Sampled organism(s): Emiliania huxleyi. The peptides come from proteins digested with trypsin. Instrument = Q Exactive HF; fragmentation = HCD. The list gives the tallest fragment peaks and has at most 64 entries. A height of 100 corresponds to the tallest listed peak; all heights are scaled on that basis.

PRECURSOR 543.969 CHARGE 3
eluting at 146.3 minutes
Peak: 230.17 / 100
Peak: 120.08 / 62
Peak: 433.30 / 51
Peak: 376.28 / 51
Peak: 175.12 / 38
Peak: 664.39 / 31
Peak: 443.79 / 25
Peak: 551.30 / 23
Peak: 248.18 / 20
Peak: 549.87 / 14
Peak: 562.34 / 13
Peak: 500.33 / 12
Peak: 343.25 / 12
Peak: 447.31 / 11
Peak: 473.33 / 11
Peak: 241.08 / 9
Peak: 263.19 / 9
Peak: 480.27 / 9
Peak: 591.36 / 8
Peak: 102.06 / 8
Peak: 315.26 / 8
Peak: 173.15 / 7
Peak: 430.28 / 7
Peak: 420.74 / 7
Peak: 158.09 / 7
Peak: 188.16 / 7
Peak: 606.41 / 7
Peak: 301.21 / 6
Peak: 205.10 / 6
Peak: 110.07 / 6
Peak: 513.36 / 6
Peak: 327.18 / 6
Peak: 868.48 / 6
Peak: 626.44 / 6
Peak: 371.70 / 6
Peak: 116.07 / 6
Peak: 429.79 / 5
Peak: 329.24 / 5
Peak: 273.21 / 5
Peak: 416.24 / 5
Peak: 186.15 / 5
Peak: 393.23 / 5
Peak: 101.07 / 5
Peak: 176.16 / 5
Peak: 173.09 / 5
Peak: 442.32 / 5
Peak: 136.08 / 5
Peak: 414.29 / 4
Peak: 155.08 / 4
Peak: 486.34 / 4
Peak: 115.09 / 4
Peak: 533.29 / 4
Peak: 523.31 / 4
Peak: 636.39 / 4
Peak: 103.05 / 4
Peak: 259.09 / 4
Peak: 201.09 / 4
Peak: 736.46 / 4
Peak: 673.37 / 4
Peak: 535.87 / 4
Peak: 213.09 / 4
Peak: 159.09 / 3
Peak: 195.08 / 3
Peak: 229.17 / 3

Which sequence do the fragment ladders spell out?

The 3+ precursor ion, m/z 543.969, has neutral mass 1628.885 Da.

y series, read from the C-terminus, beginning at water plus a proton (19.018):
y1 376.28: +357.26 = K(+229.16)
y2 433.30: +57.02 = G
y3 562.34: +129.04 = E
From the last y ion up to MH+: 1067.55 = an unresolved gap

The b-ion series, read from the N-terminus, with a start of 1.007 (one proton):
b1 393.23: +392.22 = Y with the terminal +229.16
b2 480.27: +87.04 = S
b3 551.30: +71.03 = A
b4 664.39: +113.09 = L/I
b6 868.48: +204.09 = a gap (could be F + G, in either order)

Given the precursor mass, the b ion at 868.48 and the y ion at 562.34 break bonds that are 200.08 apart: a gap (could be A + E, in either order)

Together the steps give [TMT6plex]-YSAL{204.09}{200.08}EGK[TMT6plex], with each open stretch written as its mass. L stands for leucine or isoleucine, which have the same mass.

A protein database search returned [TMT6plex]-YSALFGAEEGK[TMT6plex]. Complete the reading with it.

204.09: FG, 204.090 by calculation
200.08: AE, 200.080 by calculation
Total: 1628.882 Da calculated, 1628.885 Da from the precursor.

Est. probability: 0.99
Assignments: 102.06 = E immonium, 120.08 = F immonium, 136.08 = Y immonium, 230.17 = whole tag, 376.28 = y1, 393.23 = b1, 433.30 = y2, 480.27 = b2, 523.31 = a3, 533.29 = b3-H2O, 551.30 = b3, 562.34 = y3, 636.39 = a4, 664.39 = b4, 673.37 = y4-H2O, 868.48 = b6